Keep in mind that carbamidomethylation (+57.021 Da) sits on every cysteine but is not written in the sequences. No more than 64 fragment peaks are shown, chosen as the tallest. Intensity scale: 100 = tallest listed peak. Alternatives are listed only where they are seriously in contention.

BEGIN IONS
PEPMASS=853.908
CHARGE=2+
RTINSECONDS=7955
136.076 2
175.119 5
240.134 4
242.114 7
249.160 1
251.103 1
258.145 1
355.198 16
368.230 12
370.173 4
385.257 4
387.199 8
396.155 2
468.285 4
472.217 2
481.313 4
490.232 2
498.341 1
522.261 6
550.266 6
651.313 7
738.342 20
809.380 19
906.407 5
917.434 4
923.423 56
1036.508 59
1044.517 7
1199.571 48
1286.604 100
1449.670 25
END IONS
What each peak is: 175.12 is y1, 387.20 is y3, 550.27 is y4, 651.31 is y5, 738.34 is y6, 809.38 is y7, 923.42 is y8, 1036.51 is y9, 1199.57 is y10, 1286.60 is y11, 1449.67 is y12, 258.15 is b3, 370.17 is y3-NH3, 240.13 is b3-H2O, 490.23 is b5-H2O, 251.10 is internal-YS, 136.08 is Y immonium
Assignment: GSLYSYLNASTYPDR (0.99)
Modifications: none; Molecular formula: C76H111N19O26; Explained intensity: 83%; Bond coverage: 11 of 14; Precursor neutral mass: 1705.801 Da

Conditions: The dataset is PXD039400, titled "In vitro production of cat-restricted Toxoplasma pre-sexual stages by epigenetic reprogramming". The study covers Homo sapiens and Toxoplasma gondii RH. Experimental condition: strain: RH AP2XII-1 mAID / AP2XI-2 mAID; material: infected human foreskin fibroblast cells; genotype: AP2XII-1 and AP2XI-2 conditional double knockdown (auxin-inducible degron); treatment: indole-3-acetic acid (AP2 depletion); time: 48 h; medium: DMEM with 10% fetal bovine serum. Peptides were generated by digestion with trypsin. Mass spectrometer: Q Exactive HF.